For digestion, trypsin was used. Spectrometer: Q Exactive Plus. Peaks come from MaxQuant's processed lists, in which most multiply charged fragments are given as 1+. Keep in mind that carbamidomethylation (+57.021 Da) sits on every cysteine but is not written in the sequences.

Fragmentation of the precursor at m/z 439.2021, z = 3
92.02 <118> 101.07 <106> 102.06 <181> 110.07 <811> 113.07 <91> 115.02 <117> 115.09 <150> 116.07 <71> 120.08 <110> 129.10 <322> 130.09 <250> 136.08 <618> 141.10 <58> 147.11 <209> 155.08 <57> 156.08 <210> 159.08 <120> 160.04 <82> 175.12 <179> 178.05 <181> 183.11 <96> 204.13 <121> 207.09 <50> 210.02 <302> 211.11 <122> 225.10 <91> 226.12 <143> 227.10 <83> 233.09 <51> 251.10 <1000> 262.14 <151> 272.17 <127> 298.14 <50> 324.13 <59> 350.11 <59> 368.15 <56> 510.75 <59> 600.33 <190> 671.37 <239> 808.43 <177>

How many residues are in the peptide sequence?
Peptide length = 11 residues.

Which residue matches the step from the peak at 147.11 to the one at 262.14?
The two peaks differ by 115.03; this matches aspartate (D), residue mass 115.03.

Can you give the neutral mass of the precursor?
1314.584 Da, obtained as 3 × (m/z − 1.00728).

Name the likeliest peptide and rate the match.
DYNDHAPQIDK, almost certain

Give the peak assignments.
a2 (251.10); imm H (110.07); imm Y (136.08); y1-H2O (129.10); y1-NH3 (130.09); y6 (671.37); y1 (147.11); y5 (600.33); y7 (808.43); y2 (262.14); PQ internal (226.12); imm Q (101.07); y9-NH3(2+) (510.75); DHA internal (324.13)

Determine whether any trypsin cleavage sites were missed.
None.

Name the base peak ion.
m/z: 251.10 | Ion: a2 | Description: the first 2 residues (DY), charge 1+, minus CO

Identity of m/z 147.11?
The peak at m/z 147.11 comes from y1, that is, the last residue (K), charge 1+.

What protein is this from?
Desmocollin-1 (DSC1, Q08554), residues 569 to 579.